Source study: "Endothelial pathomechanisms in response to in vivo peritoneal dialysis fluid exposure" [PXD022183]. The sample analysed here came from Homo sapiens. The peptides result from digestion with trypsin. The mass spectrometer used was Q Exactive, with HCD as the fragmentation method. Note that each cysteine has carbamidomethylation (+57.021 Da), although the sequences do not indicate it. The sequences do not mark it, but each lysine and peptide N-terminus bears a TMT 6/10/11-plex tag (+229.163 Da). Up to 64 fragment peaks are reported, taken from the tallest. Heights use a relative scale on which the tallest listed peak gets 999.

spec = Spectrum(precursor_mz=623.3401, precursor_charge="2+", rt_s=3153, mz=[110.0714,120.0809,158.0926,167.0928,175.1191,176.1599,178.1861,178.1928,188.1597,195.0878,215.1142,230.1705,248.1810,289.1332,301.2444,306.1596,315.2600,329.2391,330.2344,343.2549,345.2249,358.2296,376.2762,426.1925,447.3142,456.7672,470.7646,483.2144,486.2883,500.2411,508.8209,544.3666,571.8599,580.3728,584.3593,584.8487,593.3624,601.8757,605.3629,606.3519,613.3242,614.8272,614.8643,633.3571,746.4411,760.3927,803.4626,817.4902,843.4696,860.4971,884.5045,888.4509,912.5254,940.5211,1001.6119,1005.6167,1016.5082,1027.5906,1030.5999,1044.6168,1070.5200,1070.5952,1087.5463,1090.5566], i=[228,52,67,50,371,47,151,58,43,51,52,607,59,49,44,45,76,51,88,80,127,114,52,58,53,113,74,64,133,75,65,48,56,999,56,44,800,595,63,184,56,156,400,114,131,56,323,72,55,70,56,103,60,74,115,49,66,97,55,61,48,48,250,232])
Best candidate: QQFLGHMR
Reliability: very strong, 99%
Chemical formula: C52[13C]4H89N16[15N]O13S | Monoisotopic mass: 1244.6651 Da | Precursor mass error: +0.4 ppm | Backbone bonds with an ion: 7 of 7 | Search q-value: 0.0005 | Protein's organism: Homo sapiens | Residues whose order the peaks leave open: none
Explained peaks:
H immonium 110.0714
F immonium 120.0809
y1-NH3+ 158.0926
y1+ 175.1191
cleaved tag 230.1705
y2-NH3+ 289.1332
y2+ 306.1596
a1+ 330.2344
b1+ 358.2296
y3-NH3+ 426.1925
b6++ 470.7646
y4-NH3+ 483.2144
b2+ 486.2883
y4+ 500.2411
a3+ 605.3629
y5+ 613.3242
prec-NH3++ 614.8272
b3+ 633.3571
b4+ 746.4411
y6+ 760.3927
b5+ 803.4626
y7+ 888.4509
a6+ 912.5254
b6+ 940.5211